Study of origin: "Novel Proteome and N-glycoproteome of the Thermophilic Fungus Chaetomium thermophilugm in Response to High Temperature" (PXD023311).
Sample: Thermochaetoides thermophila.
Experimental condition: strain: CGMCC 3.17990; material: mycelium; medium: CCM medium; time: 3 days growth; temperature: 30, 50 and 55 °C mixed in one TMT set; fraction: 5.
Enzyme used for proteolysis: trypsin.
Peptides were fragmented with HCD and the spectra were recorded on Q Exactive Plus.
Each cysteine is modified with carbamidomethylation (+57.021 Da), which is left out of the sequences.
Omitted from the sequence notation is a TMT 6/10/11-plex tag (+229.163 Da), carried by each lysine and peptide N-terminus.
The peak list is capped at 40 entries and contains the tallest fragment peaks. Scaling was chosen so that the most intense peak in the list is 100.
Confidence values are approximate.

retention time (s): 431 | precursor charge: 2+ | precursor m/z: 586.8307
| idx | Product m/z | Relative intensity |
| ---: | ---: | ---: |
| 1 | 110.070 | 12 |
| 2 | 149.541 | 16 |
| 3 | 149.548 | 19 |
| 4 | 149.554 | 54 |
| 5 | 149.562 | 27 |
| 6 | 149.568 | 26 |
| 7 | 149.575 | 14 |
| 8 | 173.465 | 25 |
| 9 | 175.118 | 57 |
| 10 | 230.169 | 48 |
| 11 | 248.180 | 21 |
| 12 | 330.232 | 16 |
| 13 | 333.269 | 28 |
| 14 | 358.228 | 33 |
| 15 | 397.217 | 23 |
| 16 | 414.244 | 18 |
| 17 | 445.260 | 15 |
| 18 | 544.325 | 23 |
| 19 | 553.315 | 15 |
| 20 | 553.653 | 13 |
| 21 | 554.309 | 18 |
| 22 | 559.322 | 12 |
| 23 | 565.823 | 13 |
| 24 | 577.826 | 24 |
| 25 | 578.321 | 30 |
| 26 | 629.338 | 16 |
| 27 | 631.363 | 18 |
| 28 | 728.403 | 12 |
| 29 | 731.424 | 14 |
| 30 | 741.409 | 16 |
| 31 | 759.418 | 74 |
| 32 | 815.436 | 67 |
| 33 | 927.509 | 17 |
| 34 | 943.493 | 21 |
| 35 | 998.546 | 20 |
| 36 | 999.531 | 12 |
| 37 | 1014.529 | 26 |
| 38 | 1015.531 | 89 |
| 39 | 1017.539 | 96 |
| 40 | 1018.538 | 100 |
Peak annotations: 175.118 y(1)+; 414.244 y(4)+; 629.338 y(6)+; 728.403 y(7)+; 815.436 y(8)+; 358.228 b(1)+; 445.260 b(2)+; 544.325 b(3)+; 631.363 b(4)+; 759.418 b(5)+; 927.509 b(7)+; 998.546 b(8)+; 397.217 y(4)-NH3+; 741.409 b(5)-H2O+; 330.232 a(1)+; 731.424 a(5)+; 577.826 p-H2O++; 578.321 p-NH3++; 230.169 whole tag
Assignment: QSVSQPAAR
Confidence in the match: 0.99
Mods: only the fixed ones | Chemical formula: C46[13C]4H86N15[15N]O16 | Monoisotopic mass: 1171.6512 Da | Precursor mass error: -3.7 ppm | Share of listed intensity explained: 45% | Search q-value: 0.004 | Protein's organism: Chaetomium thermophilum | Precursor neutral mass: 1171.647 Da | Cleavage: one end was not made by the enzyme